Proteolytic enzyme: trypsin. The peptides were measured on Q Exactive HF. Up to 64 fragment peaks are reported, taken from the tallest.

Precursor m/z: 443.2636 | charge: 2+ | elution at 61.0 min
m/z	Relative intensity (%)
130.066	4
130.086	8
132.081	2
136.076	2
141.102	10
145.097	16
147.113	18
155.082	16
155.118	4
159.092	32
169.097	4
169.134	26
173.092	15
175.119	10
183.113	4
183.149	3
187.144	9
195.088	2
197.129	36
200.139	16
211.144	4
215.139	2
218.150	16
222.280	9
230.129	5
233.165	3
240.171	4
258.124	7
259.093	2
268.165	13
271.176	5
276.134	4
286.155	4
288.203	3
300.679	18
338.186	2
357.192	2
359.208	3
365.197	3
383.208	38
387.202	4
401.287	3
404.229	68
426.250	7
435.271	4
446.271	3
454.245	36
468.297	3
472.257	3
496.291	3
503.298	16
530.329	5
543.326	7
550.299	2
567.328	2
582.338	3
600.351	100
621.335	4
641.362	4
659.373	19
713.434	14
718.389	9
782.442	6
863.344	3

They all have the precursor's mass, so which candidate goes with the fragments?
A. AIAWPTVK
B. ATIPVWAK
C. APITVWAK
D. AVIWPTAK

B

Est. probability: 99%
What each peak is:
y(1): 147.113
y(2): 218.150
y(3): 404.229
y(4): 503.298
y(5): 600.351
y(5)++: 300.679
y(6): 713.434
b(2): 173.092
y(1)-NH3: 130.086
y(2)-H2O: 200.139
y(3)-NH3: 387.202
b(2)-H2O: 155.082
b(3)-H2O: 268.165
a(2): 145.097
internal PV-CO: 169.134
internal IP-CO: 183.149
internal TI-CO: 187.144
internal PV: 197.129
internal IP: 211.144
internal TI: 215.139
internal WA-CO: 230.129
internal WA: 258.124
internal VW: 286.155
internal VWA: 357.192
internal PVW: 383.208
internal PVWA: 454.245
internal IPVW: 496.291
Imm-W: 159.092